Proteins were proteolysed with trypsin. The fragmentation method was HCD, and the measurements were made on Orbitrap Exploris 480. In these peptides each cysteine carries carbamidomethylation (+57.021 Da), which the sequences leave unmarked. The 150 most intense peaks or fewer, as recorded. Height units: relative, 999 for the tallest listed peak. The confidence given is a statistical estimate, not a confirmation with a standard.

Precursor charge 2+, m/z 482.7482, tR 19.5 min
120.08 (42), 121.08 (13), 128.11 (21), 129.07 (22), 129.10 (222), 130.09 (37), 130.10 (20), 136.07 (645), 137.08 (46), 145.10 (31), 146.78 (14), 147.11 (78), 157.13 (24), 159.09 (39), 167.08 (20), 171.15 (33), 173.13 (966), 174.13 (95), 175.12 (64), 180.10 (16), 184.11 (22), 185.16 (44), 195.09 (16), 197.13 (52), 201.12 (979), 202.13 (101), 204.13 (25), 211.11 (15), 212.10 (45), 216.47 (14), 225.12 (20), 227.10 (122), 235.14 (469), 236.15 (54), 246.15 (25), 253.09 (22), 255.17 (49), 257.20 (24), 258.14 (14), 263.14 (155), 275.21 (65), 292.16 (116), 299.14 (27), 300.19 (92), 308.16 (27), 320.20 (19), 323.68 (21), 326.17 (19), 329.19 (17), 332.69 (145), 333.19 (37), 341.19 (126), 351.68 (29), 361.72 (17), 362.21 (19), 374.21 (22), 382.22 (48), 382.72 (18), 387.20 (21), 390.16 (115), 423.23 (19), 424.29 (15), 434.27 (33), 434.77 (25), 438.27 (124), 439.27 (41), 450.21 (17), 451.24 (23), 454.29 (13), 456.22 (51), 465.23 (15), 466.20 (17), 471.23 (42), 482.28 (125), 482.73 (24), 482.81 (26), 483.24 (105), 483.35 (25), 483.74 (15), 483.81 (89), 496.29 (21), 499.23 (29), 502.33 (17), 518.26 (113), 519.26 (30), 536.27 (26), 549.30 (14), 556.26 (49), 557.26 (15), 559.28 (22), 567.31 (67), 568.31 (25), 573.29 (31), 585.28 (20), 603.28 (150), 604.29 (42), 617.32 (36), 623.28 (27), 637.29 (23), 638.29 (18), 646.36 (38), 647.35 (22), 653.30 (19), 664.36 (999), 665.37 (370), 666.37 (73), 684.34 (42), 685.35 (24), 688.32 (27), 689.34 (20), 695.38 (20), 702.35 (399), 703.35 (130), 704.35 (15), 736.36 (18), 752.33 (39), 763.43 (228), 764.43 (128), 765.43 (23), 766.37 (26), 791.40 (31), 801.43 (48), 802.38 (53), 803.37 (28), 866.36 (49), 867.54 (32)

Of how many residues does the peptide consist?
8 residues.

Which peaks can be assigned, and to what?
147.11,y1+ +K
204.13,y2+ +G
341.19,y3+ +H
456.22,y4+ +D
603.28,y5+ +F
702.35,y6+ +V
351.68,y6++
801.43,y7+ +V
263.14,b2+ +YV
362.21,b3+ +V
129.10,y1-H2O+
130.09,y1-NH3+
585.28,y5-H2O+
684.34,y6-H2O+
235.14,a2+
499.23,internal VFDH
120.08,immonium F
136.07,immonium Y
130.10,y1-H2O+ 13C
137.08,immonium Y 13C
236.15,a2+ 13C
604.29,y5+ 13C
703.35,y6+ 13C

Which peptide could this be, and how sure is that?
YVVFDHGK - almost certain, 99%